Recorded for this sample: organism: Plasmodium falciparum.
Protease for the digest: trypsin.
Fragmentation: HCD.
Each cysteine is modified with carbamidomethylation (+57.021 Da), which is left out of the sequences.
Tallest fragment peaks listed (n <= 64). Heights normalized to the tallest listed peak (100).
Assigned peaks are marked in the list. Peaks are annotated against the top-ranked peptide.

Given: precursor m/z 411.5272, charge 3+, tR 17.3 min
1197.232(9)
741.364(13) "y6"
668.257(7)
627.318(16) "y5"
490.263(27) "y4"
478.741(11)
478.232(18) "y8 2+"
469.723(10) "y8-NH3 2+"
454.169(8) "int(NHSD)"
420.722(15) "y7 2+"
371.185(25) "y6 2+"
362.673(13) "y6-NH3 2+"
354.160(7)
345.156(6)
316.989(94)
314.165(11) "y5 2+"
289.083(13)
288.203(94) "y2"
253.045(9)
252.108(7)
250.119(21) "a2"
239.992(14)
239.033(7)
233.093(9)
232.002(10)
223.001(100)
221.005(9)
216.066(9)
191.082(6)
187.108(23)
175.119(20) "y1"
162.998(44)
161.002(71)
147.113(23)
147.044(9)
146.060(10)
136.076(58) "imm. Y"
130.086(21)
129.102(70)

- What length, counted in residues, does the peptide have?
  Its length is 10 residues.

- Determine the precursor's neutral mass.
  1231.560 Da [(m/z − 1.00728) × 3].

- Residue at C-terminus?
  That is arginine (R).

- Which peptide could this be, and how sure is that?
  1) NYDVNHSDLR, probability 99%

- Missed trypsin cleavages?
  No site was missed.